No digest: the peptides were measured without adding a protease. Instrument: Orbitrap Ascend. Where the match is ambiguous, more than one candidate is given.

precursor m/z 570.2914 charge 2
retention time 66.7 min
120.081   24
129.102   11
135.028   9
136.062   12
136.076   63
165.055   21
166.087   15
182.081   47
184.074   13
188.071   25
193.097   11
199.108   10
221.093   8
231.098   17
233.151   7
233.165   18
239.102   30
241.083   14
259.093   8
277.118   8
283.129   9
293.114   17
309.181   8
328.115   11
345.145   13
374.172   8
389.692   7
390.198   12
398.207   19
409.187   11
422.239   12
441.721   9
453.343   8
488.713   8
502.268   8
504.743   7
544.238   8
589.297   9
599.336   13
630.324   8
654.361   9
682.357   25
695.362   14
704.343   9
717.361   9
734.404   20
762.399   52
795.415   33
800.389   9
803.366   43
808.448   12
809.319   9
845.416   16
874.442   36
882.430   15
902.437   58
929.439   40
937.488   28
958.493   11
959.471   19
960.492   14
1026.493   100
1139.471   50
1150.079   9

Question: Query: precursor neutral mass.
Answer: In daltons, 1138.568, from (m/z − 1.00728) × 2.

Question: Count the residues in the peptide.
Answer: Number of residues: 9.

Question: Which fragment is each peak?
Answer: 136.076 [Y immonium] | 182.081 [y1] | 345.145 [y2] | 504.743 [y8-H2O++] | 654.361 [a6] | 682.357 [b6] | 800.389 [y6] | 929.439 [y7] | 958.493 [b8] | 1026.493 [y8]

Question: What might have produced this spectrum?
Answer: LPEDRALYY (prob. 99%)

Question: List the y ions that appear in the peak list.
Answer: y1, y2, y6, y7 and y8.

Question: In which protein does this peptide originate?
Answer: Mitogen-activated protein kinase kinase kinase 14 (MAP3K14, Q99558), residues 487 to 495.

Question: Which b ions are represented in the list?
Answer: b6 and b8.

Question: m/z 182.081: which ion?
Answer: The ion at m/z 182.081 is y1, corresponding to the last residue (Y), charge 1+.